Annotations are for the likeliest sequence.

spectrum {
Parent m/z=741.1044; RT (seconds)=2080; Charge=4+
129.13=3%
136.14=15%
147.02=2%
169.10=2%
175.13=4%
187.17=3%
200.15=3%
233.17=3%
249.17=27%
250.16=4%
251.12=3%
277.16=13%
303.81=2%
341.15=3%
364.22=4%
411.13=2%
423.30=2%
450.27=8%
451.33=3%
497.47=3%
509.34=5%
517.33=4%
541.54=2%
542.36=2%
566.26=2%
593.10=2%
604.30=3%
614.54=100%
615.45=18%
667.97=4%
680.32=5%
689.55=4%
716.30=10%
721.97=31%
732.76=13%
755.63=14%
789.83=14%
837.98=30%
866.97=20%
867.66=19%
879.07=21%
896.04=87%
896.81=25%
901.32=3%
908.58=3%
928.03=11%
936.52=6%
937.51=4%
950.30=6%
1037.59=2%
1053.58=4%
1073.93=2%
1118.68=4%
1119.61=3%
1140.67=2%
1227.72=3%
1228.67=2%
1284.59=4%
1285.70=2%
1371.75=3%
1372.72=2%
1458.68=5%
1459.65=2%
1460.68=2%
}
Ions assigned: 136.14 (imm Y), 175.13 (y(1)), 249.17 (a(2)), 277.16 (b(2)), 364.22 (b(3)), 423.30 (a(4)), 450.27 (y(4)), 517.33 (y(9)²⁺), 614.54 (y(11)²⁺), 721.97 (y(21)³⁺), 732.76 (b(16)²⁺ or b(22)-H2O³⁺), 755.63 (y(22)³⁺), 789.83 (y(23)³⁺), 837.98 (y(25)³⁺), 866.97 (y(26)³⁺), 867.66 (b(18)²⁺), 896.04 (y(27)³⁺), 950.30 (y(28)³⁺)
Proposed peptide: LYSSGSCTPPGLVGGSRDPPRQPSDMGSR
How sure: fairly high
Monoisotopic mass: 2960.3869 Da; Error: +0.5 ppm; Backbone bonds with an ion: 11 of 28; Protein match: Signal-induced proliferation-associated 1-like protein 3 (Sipa1l3, G3X9J0); Species: Mus musculus; Precursor neutral mass: 2960.388 Da; Order taken from the database: G5-S6, P9-D18, R21-D25, M26-S28

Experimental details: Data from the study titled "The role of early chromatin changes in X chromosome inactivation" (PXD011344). Species sampled: Mus musculus. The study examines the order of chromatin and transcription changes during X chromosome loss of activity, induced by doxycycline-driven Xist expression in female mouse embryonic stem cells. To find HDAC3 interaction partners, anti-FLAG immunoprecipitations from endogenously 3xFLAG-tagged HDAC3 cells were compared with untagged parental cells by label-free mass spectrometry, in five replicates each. Experimental condition: strain: TX1072 female embryonic stem cell line or derived clone; material: embryonic stem cell nuclear extract; extract: anti-FLAG immunoprecipitation, on-bead digest. Digestion of the proteins employed trypsin. Peptides were fragmented with HCD and the spectra were recorded on Orbitrap Fusion. Expect fragment mass errors of up to 0.5 m/z.